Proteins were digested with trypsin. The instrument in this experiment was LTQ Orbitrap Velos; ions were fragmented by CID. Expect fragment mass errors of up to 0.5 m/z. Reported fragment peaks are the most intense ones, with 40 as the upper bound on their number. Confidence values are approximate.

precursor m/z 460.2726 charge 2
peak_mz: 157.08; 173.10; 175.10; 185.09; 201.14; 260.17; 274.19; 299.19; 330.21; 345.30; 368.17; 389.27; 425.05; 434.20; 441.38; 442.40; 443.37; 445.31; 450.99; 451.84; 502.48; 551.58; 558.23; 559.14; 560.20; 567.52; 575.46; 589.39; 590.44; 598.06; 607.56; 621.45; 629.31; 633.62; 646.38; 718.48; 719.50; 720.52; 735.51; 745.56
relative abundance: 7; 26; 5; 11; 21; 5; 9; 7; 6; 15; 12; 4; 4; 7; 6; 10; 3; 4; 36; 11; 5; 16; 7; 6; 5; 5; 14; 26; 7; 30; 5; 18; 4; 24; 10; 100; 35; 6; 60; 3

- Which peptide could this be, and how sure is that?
  - ALNYLAVR: 98%

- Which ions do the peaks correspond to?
  175.10	y1 +R
274.19	y2 +V
345.30	y3 +A
621.45	y5 +YL
735.51	y6 +N
368.17	y6++
185.09	b2 +AL
299.19	b3 +N
575.46	b5 +YL
646.38	b6 +A
745.56	b7 +V
441.38	y4-NH3
445.31	b4-NH3
558.23	b5-NH3
629.31	b6-NH3
450.99	precursor-H2O++